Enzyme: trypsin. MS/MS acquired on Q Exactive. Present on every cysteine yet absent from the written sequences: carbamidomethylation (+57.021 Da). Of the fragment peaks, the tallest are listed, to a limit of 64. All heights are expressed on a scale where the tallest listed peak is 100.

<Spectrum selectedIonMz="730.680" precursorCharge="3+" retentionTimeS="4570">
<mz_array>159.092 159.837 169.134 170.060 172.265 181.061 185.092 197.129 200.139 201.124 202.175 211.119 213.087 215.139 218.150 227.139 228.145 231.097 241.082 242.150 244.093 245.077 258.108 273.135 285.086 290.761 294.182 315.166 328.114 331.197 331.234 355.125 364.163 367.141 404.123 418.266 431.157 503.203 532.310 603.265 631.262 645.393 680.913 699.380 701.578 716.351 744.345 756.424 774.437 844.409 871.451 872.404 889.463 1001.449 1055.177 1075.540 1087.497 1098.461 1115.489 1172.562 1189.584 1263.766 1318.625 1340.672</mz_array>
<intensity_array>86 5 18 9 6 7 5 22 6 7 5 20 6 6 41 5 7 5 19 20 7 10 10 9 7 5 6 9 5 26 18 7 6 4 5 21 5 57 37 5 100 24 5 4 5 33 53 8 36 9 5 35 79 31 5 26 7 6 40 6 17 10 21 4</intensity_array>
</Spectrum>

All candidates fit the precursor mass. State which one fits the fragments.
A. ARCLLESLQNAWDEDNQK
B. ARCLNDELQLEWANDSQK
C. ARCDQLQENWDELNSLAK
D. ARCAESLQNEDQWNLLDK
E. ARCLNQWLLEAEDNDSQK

The answer is C. b and y ions matched to peaks: 1 for A, 1 for B, 17 for C, 1 for D and 1 for E.

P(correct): 0.99
Identified fragments: {"159.092": "Imm-W", "200.139": "y(2)-H2O", "201.124": "y(2)-NH3", "211.119": "b(2)-NH3", "218.150": "y(2)", "228.145": "b(2)", "242.150": "int QL", "244.093": "int DQ", "245.077": "int DE", "258.108": "int QE", "315.166": "int LNS", "331.234": "y(3)", "364.163": "b(6)-NH3++", "404.123": "int CDQ", "418.266": "y(4)", "431.157": "int WDE", "503.203": "b(4)", "532.310": "y(5)", "603.265": "a(5)", "631.262": "b(5)", "645.393": "y(6)", "716.351": "a(6)", "744.345": "b(6)", "756.424": "y(7)-H2O", "774.437": "y(7)", "844.409": "a(7)", "871.451": "y(8)-H2O", "872.404": "b(7)", "889.463": "y(8)", "1001.449": "b(8)", "1075.540": "y(9)", "1087.497": "a(9)", "1098.461": "b(9)-NH3", "1115.489": "b(9)", "1172.562": "y(10)-NH3", "1189.584": "y(10)", "1318.625": "y(11)"}